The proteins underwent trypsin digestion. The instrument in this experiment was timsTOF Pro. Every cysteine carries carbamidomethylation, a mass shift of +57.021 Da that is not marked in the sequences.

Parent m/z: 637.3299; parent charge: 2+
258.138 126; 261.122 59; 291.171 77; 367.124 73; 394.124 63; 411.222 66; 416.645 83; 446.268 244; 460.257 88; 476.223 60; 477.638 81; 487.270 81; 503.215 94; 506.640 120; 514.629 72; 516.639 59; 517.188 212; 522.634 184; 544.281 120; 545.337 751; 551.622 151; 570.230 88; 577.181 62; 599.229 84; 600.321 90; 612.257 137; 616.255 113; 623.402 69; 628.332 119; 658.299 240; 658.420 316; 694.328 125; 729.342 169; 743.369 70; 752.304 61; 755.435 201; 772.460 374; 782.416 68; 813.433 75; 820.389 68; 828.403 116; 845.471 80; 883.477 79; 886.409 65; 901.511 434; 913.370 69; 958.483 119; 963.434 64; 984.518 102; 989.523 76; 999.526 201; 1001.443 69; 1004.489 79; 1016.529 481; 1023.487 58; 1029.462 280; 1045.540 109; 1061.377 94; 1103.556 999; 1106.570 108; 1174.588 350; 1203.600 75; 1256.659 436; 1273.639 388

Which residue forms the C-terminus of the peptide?
Arginine, i.e. R.

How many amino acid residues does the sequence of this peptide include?
12 residues in total.

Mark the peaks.
y4+ = 446.268, y5+ = 545.337, b6-NH3+ = 599.229, b6+ = 616.255, parent-H2O++ = 628.332, y6+ = 658.420, b7+ = 729.342, y7-NH3+ = 755.435, y7+ = 772.460, b8+ = 828.403, y8+ = 901.511, y9+ = 1016.529, y10+ = 1103.556, y11+ = 1174.588

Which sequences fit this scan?
* VASDENLVSLAR | 90%